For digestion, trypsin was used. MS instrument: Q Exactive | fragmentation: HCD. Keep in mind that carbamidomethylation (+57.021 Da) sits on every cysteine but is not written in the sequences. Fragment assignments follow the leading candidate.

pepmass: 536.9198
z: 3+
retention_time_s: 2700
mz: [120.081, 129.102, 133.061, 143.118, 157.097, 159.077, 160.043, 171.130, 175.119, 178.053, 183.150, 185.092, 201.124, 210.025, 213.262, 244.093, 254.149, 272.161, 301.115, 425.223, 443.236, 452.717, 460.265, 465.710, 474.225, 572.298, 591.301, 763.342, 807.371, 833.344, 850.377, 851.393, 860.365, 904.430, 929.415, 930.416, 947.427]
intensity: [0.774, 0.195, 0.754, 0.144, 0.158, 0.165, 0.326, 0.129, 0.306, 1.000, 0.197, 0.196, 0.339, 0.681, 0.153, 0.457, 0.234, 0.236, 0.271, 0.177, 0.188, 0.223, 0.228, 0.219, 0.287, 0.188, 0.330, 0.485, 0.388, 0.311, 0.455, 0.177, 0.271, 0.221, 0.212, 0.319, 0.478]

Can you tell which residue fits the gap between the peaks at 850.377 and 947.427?
The gap equals 97.050 and corresponds to proline (P), which has a residue mass of 97.053.

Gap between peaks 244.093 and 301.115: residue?
Observed 57.022, residue mass 57.021, matched to glycine (G).

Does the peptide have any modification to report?
Yes: citrullination on R13.

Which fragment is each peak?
{"175.119": "y1 +R", "460.265": "y3 +QR[Deamidated]", "591.301": "y4 +M", "763.342": "y6 +GD", "850.377": "y7 +S", "947.427": "y8 +P", "474.225": "y8(2+)", "244.093": "b2 +DQ", "301.115": "b3 +G", "443.236": "y3-NH3", "833.344": "y7-NH3", "929.415": "y8-H2O", "930.416": "y8-NH3", "465.710": "y8-NH3(2+)", "157.097": "int. PS-CO", "185.092": "int. PS", "254.149": "int. GIT-H2O", "272.161": "int. GIT", "120.081": "imm F"}

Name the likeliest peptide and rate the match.
DQGITFPSGDMQR[Deamidated]R (highly likely); alternatively DQGITFPSGDMQRR[Deamidated] (less likely)
Positional isomers that this scan does not fully resolve.

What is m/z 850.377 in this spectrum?
m/z 850.377 is labelled y7, which refers to the last 7 residues (SGDMQRR), charge 1+.